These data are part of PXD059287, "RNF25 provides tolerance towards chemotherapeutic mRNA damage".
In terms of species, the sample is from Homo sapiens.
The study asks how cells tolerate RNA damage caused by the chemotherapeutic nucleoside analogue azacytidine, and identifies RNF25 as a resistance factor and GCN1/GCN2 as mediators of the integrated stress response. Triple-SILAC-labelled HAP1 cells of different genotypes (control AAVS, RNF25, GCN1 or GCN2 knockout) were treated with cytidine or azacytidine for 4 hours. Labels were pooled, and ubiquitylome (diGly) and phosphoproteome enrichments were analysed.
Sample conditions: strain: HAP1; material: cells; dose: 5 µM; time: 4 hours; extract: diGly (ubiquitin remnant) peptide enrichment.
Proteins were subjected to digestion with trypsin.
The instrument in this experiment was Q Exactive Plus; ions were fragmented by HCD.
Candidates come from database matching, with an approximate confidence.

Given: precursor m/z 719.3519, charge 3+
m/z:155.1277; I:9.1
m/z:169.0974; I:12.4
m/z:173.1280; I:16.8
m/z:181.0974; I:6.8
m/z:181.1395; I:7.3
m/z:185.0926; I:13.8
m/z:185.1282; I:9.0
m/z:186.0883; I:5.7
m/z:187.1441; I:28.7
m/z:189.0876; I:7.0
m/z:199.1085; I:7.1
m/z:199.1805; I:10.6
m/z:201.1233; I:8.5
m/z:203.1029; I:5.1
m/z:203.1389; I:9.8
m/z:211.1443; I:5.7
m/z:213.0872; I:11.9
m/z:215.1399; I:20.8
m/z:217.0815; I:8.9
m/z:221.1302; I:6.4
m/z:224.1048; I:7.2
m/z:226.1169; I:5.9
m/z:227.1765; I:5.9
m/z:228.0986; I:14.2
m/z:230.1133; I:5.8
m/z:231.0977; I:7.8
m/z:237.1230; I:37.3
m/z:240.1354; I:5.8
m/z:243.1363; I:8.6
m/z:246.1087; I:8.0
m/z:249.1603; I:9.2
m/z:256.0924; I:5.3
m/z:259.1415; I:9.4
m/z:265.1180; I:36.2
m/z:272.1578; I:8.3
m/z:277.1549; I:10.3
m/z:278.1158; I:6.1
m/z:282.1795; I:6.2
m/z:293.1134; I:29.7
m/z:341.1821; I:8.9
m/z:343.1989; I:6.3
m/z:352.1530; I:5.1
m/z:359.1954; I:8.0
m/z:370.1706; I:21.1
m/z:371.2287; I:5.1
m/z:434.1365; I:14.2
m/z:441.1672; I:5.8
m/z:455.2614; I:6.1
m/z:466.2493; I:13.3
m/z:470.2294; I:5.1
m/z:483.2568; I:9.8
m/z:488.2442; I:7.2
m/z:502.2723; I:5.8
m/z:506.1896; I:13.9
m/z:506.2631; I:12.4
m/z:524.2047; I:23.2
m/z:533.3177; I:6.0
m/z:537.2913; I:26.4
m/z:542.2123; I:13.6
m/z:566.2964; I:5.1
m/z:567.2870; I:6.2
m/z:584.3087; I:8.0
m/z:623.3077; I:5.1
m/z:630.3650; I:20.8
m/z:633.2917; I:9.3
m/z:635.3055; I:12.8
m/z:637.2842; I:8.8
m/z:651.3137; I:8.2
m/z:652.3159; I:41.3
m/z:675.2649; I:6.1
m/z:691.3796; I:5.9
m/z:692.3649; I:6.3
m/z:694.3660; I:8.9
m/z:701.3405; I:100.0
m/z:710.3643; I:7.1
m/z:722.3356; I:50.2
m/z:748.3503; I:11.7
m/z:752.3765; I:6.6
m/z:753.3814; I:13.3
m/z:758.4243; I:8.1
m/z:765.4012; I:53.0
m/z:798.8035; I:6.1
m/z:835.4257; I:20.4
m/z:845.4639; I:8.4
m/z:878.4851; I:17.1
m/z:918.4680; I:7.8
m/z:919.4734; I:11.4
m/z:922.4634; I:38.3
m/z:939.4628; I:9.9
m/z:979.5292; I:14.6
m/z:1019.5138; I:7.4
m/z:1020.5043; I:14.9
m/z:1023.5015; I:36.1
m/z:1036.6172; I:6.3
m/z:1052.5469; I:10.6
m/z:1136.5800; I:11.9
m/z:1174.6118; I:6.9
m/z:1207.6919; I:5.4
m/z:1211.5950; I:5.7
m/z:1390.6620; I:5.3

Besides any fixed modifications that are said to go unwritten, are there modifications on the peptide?
Yes. To be listed: a heavy SILAC label on R20.

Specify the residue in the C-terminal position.
R, that is, arginine.

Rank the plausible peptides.
1. YESSALPSGQLTSLSEYASR[Label:13C(6)15N(4)] (confidence 99%)

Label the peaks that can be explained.
185.1282: y(1)
228.0986: int. SSA-H2O
246.1087: int. SSA
265.1180: a(2)
272.1578: y(2)
293.1134: b(2)
343.1989: y(3)
352.1530: a(3)
359.1954: int. SSAL
483.2568: int. PSGQL
488.2442: y(4)-H2O
506.2631: y(4)
584.3087: int. PSGQLT
623.3077: a(6)
633.2917: b(6)-H2O
635.3055: y(5)
651.3137: b(6)
722.3356: y(6)
748.3503: b(7)
753.3814: y(14)++
835.4257: y(7)
922.4634: y(8)
1023.5015: y(9)
1136.5800: y(10)
1390.6620: y(13)-H2O

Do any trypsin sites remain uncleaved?
There are none.